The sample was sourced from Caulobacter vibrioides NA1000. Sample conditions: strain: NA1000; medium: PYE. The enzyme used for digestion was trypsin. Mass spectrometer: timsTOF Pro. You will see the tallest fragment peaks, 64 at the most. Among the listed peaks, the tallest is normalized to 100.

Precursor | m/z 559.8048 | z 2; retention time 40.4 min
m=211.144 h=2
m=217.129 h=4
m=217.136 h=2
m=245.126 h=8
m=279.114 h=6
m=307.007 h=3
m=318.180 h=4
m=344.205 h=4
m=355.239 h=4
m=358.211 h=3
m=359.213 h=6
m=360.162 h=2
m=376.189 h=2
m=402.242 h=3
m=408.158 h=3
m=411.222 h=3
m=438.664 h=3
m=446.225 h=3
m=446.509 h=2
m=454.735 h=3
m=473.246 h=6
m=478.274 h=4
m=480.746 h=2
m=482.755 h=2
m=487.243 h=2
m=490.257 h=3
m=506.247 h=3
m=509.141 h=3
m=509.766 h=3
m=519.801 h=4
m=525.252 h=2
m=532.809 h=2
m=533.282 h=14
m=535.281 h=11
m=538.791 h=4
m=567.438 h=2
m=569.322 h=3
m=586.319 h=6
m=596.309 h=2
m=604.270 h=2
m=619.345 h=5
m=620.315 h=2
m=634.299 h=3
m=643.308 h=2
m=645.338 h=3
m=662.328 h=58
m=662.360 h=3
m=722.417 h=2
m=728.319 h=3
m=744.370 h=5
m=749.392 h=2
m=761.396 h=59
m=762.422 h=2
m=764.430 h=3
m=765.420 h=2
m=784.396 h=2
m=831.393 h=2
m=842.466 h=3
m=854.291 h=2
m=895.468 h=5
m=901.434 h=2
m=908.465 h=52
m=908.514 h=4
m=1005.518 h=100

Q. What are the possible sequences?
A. LPFVEMQVR
Chance of being right: 99%
Also possible: none

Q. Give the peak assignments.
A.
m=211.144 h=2 b2
m=217.129 h=4 n/a
m=217.136 h=2 n/a
m=245.126 h=8 internal-PF
m=279.114 h=6 n/a
m=307.007 h=3 n/a
m=318.180 h=4 n/a
m=344.205 h=4 n/a
m=355.239 h=4 n/a
m=358.211 h=3 b3
m=359.213 h=6 n/a
m=360.162 h=2 n/a
m=376.189 h=2 internal-FVE
m=402.242 h=3 y3
m=408.158 h=3 n/a
m=411.222 h=3 n/a
m=438.664 h=3 n/a
m=446.225 h=3 y7-NH3^2
m=446.509 h=2 n/a
m=454.735 h=3 y7^2
m=473.246 h=6 n/a
m=478.274 h=4 n/a
m=480.746 h=2 n/a
m=482.755 h=2 n/a
m=487.243 h=2 n/a
m=490.257 h=3 n/a
m=506.247 h=3 n/a
m=509.141 h=3 n/a
m=509.766 h=3 n/a
m=519.801 h=4 n/a
m=525.252 h=2 n/a
m=532.809 h=2 n/a
m=533.282 h=14 y4
m=535.281 h=11 n/a
m=538.791 h=4 n/a
m=567.438 h=2 n/a
m=569.322 h=3 n/a
m=586.319 h=6 b5
m=596.309 h=2 n/a
m=604.270 h=2 n/a
m=619.345 h=5 n/a
m=620.315 h=2 n/a
m=634.299 h=3 n/a
m=643.308 h=2 n/a
m=645.338 h=3 n/a
m=662.328 h=58 y5
m=662.360 h=3 n/a
m=722.417 h=2 n/a
m=728.319 h=3 n/a
m=744.370 h=5 y6-NH3
m=749.392 h=2 n/a
m=761.396 h=59 y6
m=762.422 h=2 n/a
m=764.430 h=3 n/a
m=765.420 h=2 n/a
m=784.396 h=2 n/a
m=831.393 h=2 n/a
m=842.466 h=3 n/a
m=854.291 h=2 n/a
m=895.468 h=5 n/a
m=901.434 h=2 n/a
m=908.465 h=52 y7
m=908.514 h=4 n/a
m=1005.518 h=100 y8

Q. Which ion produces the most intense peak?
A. You are looking at y8 at m/z 1005.518, which corresponds to the last 8 residues (PFVEMQVR), charge 1+.

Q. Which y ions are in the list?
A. y3, y4, y5, y6, y7 and y8.

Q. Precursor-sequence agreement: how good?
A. Using the theoretical m/z of 559.8050, one obtains an error of -0.3 ppm.

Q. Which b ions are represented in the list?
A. b2, b3 and b5.